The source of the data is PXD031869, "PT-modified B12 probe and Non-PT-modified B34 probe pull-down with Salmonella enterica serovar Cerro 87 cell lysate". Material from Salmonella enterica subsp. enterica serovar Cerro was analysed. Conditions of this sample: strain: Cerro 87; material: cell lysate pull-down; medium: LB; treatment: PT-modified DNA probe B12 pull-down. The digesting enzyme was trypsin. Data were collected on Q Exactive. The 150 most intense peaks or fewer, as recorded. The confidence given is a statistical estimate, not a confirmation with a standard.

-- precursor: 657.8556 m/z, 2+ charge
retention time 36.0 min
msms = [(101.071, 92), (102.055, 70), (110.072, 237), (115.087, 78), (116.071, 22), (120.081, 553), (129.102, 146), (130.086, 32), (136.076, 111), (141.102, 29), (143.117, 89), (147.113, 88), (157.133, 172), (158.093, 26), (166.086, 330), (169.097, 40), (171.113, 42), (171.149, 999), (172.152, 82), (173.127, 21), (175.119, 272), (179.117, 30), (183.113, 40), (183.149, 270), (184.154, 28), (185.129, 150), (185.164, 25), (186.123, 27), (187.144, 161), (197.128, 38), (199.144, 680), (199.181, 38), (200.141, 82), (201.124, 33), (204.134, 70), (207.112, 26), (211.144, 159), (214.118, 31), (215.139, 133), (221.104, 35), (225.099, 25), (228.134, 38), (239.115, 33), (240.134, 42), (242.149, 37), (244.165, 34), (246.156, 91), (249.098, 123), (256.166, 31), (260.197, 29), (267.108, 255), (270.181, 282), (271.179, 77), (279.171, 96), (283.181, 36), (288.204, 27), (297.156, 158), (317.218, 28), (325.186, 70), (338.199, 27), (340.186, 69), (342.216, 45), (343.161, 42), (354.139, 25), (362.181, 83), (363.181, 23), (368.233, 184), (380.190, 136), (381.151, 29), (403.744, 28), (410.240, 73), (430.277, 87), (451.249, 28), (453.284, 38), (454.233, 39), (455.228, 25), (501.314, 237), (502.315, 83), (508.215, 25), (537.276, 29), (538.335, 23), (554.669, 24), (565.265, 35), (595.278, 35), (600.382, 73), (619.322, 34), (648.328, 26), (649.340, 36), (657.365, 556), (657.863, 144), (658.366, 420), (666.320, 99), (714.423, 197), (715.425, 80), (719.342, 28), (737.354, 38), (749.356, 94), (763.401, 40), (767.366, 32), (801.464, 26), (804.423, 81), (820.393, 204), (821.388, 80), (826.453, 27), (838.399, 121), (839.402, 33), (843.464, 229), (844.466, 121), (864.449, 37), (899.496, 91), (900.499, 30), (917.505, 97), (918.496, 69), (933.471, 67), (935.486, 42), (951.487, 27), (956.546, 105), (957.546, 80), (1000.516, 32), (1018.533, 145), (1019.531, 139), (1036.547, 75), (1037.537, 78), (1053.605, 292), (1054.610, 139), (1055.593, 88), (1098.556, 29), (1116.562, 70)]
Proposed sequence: VVAIQDHTATLF
Estimated confidence: near certain
Alternatives: none
PTMs: none; Molecular formula: C60H95N15O18; Error: -1.0 ppm; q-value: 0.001; Precursor neutral mass: 1313.697 Da
Peak assignments:
  166.086 y(1)
  279.171 y(2)
  451.249 y(4)
  1116.562 y(10)
  199.144 b(2)
  270.181 b(3)
  763.401 b(7)
  864.449 b(8)
  935.486 b(9)
  1036.547 b(10)
  1098.556 y(10)-H2O
  1018.533 b(10)-H2O
  171.149 a(2)
  649.340 prec-NH3^2
  354.139 internal DHT
  381.151 internal QDH
  101.071 immonium Q
  110.072 immonium H
  120.081 immonium F
  172.152 a(2) M+1
  1019.531 b(10)-H2O M+1